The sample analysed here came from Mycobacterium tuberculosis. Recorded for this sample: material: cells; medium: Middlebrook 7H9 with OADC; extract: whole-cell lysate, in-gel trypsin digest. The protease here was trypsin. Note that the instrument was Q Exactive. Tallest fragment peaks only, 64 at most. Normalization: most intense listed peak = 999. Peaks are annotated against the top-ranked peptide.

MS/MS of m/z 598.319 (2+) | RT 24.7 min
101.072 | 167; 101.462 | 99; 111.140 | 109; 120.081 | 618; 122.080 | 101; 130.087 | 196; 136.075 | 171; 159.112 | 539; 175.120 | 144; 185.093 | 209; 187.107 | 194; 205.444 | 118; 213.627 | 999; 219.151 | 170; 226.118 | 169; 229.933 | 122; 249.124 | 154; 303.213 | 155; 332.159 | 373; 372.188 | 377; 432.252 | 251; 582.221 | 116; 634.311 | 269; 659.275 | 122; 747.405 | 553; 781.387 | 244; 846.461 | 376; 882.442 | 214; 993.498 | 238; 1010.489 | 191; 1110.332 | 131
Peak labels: 303.213 = y2; 634.311 = y5; 747.405 = y6; 846.461 = y7; 130.087 = y1-NH3; 185.093 = b2-H2O; 332.159 = b3-H2O; 120.081 = Imm-F
First choice: TTFVIDTDRK, highly likely, 90%
Calculated mass: 1194.6245 Da; Explained intensity: 35%; Cleavages seen: 4 of 9; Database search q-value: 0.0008; Measured neutral mass: 1194.623 Da; Order not fixed by the main ion series: T1-F3, D6-D8, R9-K10